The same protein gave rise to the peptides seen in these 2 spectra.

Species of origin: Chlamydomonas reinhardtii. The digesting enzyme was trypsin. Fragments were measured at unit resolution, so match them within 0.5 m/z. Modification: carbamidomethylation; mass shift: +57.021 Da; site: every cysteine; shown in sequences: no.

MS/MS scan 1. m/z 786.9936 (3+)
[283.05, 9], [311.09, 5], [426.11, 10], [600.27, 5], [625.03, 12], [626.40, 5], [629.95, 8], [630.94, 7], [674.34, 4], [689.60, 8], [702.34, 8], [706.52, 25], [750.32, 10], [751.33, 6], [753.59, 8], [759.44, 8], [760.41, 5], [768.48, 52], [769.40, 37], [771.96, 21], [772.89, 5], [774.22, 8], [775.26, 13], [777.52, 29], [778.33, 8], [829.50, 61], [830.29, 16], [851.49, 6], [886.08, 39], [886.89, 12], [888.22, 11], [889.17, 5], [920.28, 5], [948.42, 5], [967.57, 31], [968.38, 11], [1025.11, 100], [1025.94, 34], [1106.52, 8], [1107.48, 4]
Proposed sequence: FYDYLDMPDCSDSNRDAFK (confident, 99%)
Marked peaks:
[283.05, 9] "a(2)", [311.09, 5] "b(2)", [426.11, 10] "b(3)", [600.27, 5] "y(10)^2", [625.03, 12] "unknown", [626.40, 5] "unknown", [629.95, 8] "unknown", [630.94, 7] "unknown", [674.34, 4] "a(5)", [689.60, 8] "unknown", [702.34, 8] "b(5)", [706.52, 25] "y(12)^2", [750.32, 10] "y(6)", [751.33, 6] "y(6) iso1", [753.59, 8] "unknown", [759.44, 8] "unknown", [760.41, 5] "unknown", [768.48, 52] "unknown", [769.40, 37] "unknown", [771.96, 21] "y(13)^2", [772.89, 5] "unknown", [774.22, 8] "unknown", [775.26, 13] "unknown", [777.52, 29] "unknown", [778.33, 8] "unknown", [829.50, 61] "y(14)^2", [830.29, 16] "unknown", [851.49, 6] "unknown", [886.08, 39] "y(15)^2", [886.89, 12] "unknown", [888.22, 11] "unknown", [889.17, 5] "unknown", [920.28, 5] "a(7)", [948.42, 5] "b(7)", [967.57, 31] "y(16)^2", [968.38, 11] "unknown", [1025.11, 100] "y(17)^2", [1025.94, 34] "unknown", [1106.52, 8] "y(18)^2", [1107.48, 4] "unknown"

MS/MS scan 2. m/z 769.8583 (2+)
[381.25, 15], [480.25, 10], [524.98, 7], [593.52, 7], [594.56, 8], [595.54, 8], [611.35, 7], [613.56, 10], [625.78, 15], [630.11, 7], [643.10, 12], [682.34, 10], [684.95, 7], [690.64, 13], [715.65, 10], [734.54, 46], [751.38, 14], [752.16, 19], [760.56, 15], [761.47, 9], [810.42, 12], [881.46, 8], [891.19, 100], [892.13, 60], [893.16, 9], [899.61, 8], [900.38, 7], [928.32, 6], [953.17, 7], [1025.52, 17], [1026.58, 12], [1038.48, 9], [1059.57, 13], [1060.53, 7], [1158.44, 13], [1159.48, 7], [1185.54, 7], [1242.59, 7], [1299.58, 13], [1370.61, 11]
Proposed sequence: APAGGCGSAQAMVSFK (confident, 99%)
Marked peaks:
[381.25, 15] "y(3)", [480.25, 10] "y(4)", [524.98, 7] "unknown", [593.52, 7] "y(11)^2", [594.56, 8] "unknown", [595.54, 8] "unknown", [611.35, 7] "y(5)", [613.56, 10] "unknown", [625.78, 15] "unknown", [630.11, 7] "unknown", [643.10, 12] "unknown", [682.34, 10] "y(6)", [684.95, 7] "unknown", [690.64, 13] "unknown", [715.65, 10] "unknown", [734.54, 46] "y(15)^2", [751.38, 14] "unknown", [752.16, 19] "unknown", [760.56, 15] "unknown", [761.47, 9] "unknown", [810.42, 12] "y(7)", [881.46, 8] "y(8)", [891.19, 100] "unknown", [892.13, 60] "unknown", [893.16, 9] "unknown", [899.61, 8] "unknown", [900.38, 7] "unknown", [928.32, 6] "b(11)", [953.17, 7] "unknown", [1025.52, 17] "y(10)", [1026.58, 12] "y(10) iso1", [1038.48, 9] "unknown", [1059.57, 13] "b(12)", [1060.53, 7] "b(12) iso1", [1158.44, 13] "b(13)", [1159.48, 7] "b(13) iso1", [1185.54, 7] "y(11)", [1242.59, 7] "y(12)", [1299.58, 13] "y(13)", [1370.61, 11] "y(14)"

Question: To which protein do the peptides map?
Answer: Uncharacterized protein (CHLRE_07g321400v5, A0A2K3DJ22).